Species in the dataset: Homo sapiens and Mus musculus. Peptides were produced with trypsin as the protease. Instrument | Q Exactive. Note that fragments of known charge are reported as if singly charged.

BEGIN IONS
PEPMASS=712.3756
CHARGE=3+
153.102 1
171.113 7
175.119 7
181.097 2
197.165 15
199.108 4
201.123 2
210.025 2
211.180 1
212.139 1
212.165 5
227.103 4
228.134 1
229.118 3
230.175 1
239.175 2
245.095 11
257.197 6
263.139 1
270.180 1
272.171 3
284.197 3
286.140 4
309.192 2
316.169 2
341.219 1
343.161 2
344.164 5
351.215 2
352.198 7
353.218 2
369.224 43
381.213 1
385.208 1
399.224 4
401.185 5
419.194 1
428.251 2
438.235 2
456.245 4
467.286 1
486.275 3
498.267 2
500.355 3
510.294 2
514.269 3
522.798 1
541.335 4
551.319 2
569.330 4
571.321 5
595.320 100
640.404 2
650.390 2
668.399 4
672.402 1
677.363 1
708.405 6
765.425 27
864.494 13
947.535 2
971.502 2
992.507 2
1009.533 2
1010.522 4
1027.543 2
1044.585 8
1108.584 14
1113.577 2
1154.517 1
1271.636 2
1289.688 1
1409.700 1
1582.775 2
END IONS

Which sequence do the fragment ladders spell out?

Precursor at m/z 712.3756 and 3+, hence neutral mass 2134.105 Da.

From the C-terminus, the y series, with water plus one proton (19.018) as its origin:
y1 175.119: +156.101 = R
y2 272.171: +97.052 = P
y3 369.224: +97.053 = P
y4 498.267: +129.043 = E
y5 595.320: +97.053 = P
y6 708.405: +113.085 = L/I
y7 765.425: +57.020 = G
y8 864.494: +99.069 = V
y10 1108.584: +244.090 = a gap, perhaps M(+15.99) + P
From the last y ion up to MH+: 1026.53 = a stretch that the mass alone does not identify

b ions read from the N-terminal end; the starting point is a proton (1.007):
b2 171.113: +170.106 = a gap, perhaps A + V, or G + L/I
b3 284.197: +113.084 = L/I
b4 399.224: +115.027 = D
b5 456.245: +57.021 = G
b6 569.330: +113.085 = L/I
b7 668.399: +99.069 = V
b ion 1027.543: +359.144 = a stretch that the mass alone does not identify
b ion 1271.636: +244.093 = a gap, perhaps M(+15.99) + P

Reading, N- to C-terminus: [170.106 Da]LDGLV[359.144 Da][244.093 Da]VGLPEPPR (unresolved stretches are given as masses). Mass does not tell L from I, so L stands for either.

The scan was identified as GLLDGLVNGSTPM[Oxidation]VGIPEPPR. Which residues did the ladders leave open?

170.106 = GL (calculated 170.106)
359.144 = NGST (calculated 359.144)
244.093 = PM[Oxidation] (calculated 244.088)
Peptide mass: 2134.109 Da (calculated).

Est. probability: 0.99
Assigned peaks:
mz,ion
153.102,b2-H2O
171.113,b2
175.119,y1
181.097,int. TP-H2O
199.108,int. TP
201.123,int. LD-CO
227.103,int. PE
229.118,int. LD
245.095,int. PM[Oxidation]
270.180,int. GLV
272.171,y2
284.197,b3
286.140,int. LDG
343.161,int. GSTP
344.164,int. PM[Oxidation]V
351.215,y3-H2O
352.198,y3-NH3
369.224,y3
381.213,b4-H2O
385.208,int. DGLV
399.224,b4
401.185,int. PM[Oxidation]VG
428.251,a5
438.235,b5-H2O
456.245,b5
498.267,y4
514.269,int. PM[Oxidation]VGI
541.335,a6
551.319,b6-H2O
569.330,b6
595.320,y5
640.404,a7
650.390,b7-H2O
668.399,b7
708.405,y6
765.425,y7
864.494,y8
947.535,y9-CH4SO
1009.533,b11-H2O
1010.522,b11-NH3
1027.543,b11
1044.585,y10-CH4SO
1108.584,y10
1271.636,b13
1289.688,y13-CH4SO
1409.700,b15-H2O